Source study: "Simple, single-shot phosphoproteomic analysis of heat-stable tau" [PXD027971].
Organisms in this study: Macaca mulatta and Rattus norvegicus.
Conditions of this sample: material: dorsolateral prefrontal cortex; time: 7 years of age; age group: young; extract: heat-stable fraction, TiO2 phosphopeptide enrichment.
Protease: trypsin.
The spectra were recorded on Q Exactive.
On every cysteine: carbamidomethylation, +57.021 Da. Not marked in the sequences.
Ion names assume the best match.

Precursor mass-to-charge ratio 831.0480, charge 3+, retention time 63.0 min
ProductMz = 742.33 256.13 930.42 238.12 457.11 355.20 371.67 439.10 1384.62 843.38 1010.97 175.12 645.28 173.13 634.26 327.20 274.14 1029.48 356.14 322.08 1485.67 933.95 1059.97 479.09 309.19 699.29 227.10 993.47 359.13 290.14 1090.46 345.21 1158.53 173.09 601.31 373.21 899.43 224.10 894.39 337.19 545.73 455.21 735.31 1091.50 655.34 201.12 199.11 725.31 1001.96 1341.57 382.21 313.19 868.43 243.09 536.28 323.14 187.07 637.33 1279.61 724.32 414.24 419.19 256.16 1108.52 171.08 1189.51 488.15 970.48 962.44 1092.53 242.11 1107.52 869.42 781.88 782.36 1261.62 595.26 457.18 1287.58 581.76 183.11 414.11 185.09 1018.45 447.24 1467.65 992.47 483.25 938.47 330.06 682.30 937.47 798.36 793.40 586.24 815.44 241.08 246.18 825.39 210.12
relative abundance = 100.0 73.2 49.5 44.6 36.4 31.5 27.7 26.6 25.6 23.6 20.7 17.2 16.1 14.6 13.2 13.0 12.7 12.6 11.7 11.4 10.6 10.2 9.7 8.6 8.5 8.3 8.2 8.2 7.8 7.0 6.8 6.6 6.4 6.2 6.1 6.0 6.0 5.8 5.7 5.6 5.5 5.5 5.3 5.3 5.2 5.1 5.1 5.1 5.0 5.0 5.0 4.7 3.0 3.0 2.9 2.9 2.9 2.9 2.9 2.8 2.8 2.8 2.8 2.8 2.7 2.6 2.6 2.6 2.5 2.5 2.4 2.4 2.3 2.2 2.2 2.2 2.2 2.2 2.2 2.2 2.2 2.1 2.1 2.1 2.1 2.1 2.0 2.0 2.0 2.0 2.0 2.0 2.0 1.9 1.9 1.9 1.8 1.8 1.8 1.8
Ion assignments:
175.12  y1
290.14  y2
419.19  y3
645.28  y5
323.14  y5^2
742.33  y6
371.67  y6^2
843.38  y7
930.42  y8
1029.48  y9
1158.53  y10
1287.58  y11
1384.62  y12
1485.67  y13
899.43  y16^2
1059.97  y19^2
173.09  b2
274.14  b3
373.21  b4
724.32  y6-H2O
725.31  y6-NH3
1467.65  y13-H2O
933.95  y17-H3PO4^2
962.44  y18-H3PO4^2
1010.97  y19-H3PO4^2
256.13  b3-H2O
355.20  b4-H2O
345.21  a4
173.13  internal TV-CO
183.11  internal TV-H2O
185.09  internal PS
199.11  internal TP
201.12  internal TV
227.10  internal PE
309.19  internal KTP-H2O
313.19  internal PSK
322.08  internal PGS[Phospho]
327.20  internal KTP
356.14  internal PEE
414.24  internal PSKT
455.21  internal PEEV
634.26  internal PGS[Phospho]PSK
Top hit: ATTVPGS[Phospho]PSKTPEEVSTPPEEDR
Certainty: 0.98
Modifications: phosphorylation on S7; Calculated mass: 2490.1163 Da; Precursor error: +2.4 ppm; Measured neutral mass: 2490.122 Da; Order not fixed by the main ion series: A1-T2, P5-S7, P8-K10, P19-E20